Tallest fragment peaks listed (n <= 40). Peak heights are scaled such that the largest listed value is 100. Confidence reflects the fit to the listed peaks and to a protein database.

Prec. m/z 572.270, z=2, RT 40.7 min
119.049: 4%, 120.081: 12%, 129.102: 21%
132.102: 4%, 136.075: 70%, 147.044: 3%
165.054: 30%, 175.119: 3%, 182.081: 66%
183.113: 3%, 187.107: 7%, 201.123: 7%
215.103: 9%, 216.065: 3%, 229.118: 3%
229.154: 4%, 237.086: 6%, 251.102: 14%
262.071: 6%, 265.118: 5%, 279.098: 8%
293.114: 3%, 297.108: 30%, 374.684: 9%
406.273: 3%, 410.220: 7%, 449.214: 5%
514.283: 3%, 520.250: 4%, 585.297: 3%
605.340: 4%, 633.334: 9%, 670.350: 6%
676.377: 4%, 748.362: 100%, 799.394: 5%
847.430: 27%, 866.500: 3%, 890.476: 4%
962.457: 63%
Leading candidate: YERALDVDY (99%)
Modifications: none; Formula: C51H74N12O18; Share of listed intensity explained: 74%; Backbone bonds with an ion: 7 of 8; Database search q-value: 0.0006; From protein: Crooked neck-like protein 1 (CRNKL1, Q9BZJ0); Location: 265-273
Peak assignments:
136.08	immonium Y
182.08	y1
187.11	int DV-CO
201.12	int LD-CO
215.10	int DV
229.12	int LD
265.12	a2
279.10	y2-H2O
293.11	b2
297.11	y2
374.68	b6++
449.21	b3
520.25	b4
605.34	a5
633.33	b5
748.36	b6
847.43	b7
962.46	b8

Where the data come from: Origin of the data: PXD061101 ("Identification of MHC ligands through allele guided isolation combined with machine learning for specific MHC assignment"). The analysed material came from Homo sapiens. Take into account that no protease digestion was applied to these peptides. Recorded with HCD fragmentation (instrument: Q Exactive).